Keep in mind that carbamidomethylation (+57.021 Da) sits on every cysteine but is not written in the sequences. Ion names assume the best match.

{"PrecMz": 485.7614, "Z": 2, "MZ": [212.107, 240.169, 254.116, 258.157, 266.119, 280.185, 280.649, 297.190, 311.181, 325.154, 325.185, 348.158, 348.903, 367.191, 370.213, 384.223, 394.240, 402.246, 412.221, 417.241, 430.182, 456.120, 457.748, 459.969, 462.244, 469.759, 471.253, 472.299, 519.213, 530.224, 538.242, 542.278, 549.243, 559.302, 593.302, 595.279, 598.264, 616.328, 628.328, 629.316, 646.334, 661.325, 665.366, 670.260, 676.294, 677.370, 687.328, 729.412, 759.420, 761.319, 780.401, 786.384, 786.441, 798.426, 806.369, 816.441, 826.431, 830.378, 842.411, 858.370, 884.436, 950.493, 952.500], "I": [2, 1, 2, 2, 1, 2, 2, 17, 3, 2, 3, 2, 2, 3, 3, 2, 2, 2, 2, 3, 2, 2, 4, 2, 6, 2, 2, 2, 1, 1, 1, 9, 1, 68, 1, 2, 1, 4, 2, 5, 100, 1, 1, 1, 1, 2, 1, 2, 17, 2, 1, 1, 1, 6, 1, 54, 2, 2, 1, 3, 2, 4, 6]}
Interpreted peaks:
462.244 y4
559.302 y5 +P
646.334 y6 +S
759.420 y7 +L
816.441 y8 +G
212.107 b3 +GPG
325.185 b4 +L
412.221 b5 +S
542.278 y5-NH3
628.328 y6-H2O
629.316 y6-NH3
798.426 y8-H2O
297.190 a4
384.223 a5
Putative peptide: GPGLSPGMVR (almost certain, 99%)
Mods: none; Chemical formula: C41H71N13O12S; Monoisotopic mass: 969.5066 Da; Matched intensity: 75%; Cleavages seen: 5 of 9; Protein match: Filamin-A (FLNA, P21333); Precursor neutral mass: 969.508 Da; Cleavage: one end was not made by the enzyme; Stretches of unproven order: G1-P2, G7-R10

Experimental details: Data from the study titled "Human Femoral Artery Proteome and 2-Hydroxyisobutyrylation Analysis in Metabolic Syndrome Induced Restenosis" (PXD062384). In terms of species, the sample is from Homo sapiens. Protein cleavage by trypsin. Analysis was carried out on timsTOF Pro. Charge deconvolution was applied to those fragments whose charge was readable.